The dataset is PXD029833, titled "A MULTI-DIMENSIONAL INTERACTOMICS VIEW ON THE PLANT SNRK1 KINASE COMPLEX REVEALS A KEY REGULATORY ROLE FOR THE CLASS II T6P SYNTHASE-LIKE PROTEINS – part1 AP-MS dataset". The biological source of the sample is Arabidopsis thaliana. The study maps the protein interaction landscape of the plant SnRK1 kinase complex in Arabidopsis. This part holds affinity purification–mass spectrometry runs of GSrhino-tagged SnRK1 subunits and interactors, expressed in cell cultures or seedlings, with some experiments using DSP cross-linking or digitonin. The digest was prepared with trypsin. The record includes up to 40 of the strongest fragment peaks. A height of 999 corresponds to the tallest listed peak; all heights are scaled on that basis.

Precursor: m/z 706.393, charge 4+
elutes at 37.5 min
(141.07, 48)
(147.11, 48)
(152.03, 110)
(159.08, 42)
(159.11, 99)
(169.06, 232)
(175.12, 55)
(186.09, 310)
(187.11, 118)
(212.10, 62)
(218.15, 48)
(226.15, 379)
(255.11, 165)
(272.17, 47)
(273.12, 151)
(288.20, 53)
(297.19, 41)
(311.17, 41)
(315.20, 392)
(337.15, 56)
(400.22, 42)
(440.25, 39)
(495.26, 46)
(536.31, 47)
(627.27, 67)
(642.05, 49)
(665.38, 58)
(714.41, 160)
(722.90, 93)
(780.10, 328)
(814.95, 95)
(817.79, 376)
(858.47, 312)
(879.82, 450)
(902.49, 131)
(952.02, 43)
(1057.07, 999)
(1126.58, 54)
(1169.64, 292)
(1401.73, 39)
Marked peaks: 141.07 [int. SA-H2O], 147.11 [y1], 159.08 [int. SA], 159.11 [int. SV-CO], 169.06 [b2-NH3], 186.09 [b2], 187.11 [int. SV], 212.10 [int. PN], 218.15 [y2], 226.15 [int. PK], 255.11 [b3-H2O], 273.12 [b3], 297.19 [y3-H2O], 311.17 [int. PNV], 315.20 [y3], 400.22 [int. ALSQ], 536.31 [int. PKPNV], 714.41 [y7], 722.90 [y13²⁺], 780.10 [y22³⁺], 817.79 [y23³⁺], 858.47 [y16²⁺], 879.82 [y25³⁺], 1057.07 [y20²⁺], 1169.64 [y22²⁺]
Leading candidate: GQSVLPKPNVSSALSQRPVYPSSKPAK (confidence 0.90)
Elemental formula: C125H208N36O38 | Theoretical neutral mass: 2821.5450 Da | Explained intensity: 85% | Bonds covered: 11 of 26 | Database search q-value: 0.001 | Species: Arabidopsis thaliana | Neutral mass: 2821.543 Da | Order not shown by the fragments: G1-Q2, P6-K7, P8-S11, S12-L14, S15-Y20, P21-K24